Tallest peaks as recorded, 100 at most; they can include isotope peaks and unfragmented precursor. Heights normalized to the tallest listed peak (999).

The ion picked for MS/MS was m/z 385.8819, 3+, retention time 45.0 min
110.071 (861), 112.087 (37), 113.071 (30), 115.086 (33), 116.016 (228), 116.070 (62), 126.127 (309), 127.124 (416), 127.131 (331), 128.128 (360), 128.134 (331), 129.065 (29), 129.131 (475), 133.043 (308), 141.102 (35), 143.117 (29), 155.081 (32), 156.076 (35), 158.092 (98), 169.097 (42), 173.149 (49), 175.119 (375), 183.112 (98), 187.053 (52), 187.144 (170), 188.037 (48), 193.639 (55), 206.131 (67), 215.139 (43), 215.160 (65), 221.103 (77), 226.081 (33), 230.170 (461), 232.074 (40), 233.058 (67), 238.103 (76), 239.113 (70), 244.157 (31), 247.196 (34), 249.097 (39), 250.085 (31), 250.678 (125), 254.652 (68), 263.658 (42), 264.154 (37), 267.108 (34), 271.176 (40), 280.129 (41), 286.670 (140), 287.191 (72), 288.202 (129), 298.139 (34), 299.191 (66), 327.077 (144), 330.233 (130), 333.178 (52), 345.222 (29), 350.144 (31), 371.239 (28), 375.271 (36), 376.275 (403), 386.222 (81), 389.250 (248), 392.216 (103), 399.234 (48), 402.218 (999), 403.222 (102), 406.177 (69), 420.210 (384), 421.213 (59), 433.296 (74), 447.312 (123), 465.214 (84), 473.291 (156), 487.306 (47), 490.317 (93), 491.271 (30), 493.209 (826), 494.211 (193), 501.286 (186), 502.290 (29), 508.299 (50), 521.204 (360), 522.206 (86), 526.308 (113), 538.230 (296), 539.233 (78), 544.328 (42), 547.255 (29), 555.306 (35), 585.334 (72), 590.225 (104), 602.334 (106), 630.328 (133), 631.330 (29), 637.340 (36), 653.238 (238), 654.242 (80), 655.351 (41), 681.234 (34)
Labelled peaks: y1 175.119, y2 288.202, y3 389.250, y4 526.308, y4++ 263.658, y5 655.351, b1 287.191, b2 402.218, b3 501.286, b4 630.328, y1-NH3 158.092, y2-NH3 271.176, y3-H2O 371.239, y4-H2O 508.299, y4-H2O++ 254.652, y5-H2O 637.340, a3 473.291, a4 602.334, immonium H 110.071, immonium R-NH3 112.087, intact tag 230.170, reporter 126.127, reporter 127.124, reporter 127.131, reporter 128.128, reporter 128.134, reporter 129.131, b2 isotope 403.222, b3 isotope 502.290, b4 isotope 631.330
Assignment: (+229.16)-GDVEHTIR
Chance of being right: 99%
Modified residues: a TMT 6/10/11-plex tag on the N-terminus
Monoisotopic mass: 1154.6247 Da
Intensity explained: 49%
Cleavages seen: 7 of 7
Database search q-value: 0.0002
Source protein: GMP reductase 2 (GMPR2, Q9P2T1)
Position in protein: 299-306
Protein's organism: Homo sapiens
Observed mass: 1154.624 Da

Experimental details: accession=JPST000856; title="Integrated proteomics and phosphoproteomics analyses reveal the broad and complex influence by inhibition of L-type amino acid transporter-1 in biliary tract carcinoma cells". The material is from Homo sapiens. Sample conditions: strain: KKU-055; material: biliary tract cancer cells; extract: whole proteome. Enzyme: trypsin. These spectra were measured on Q Exactive.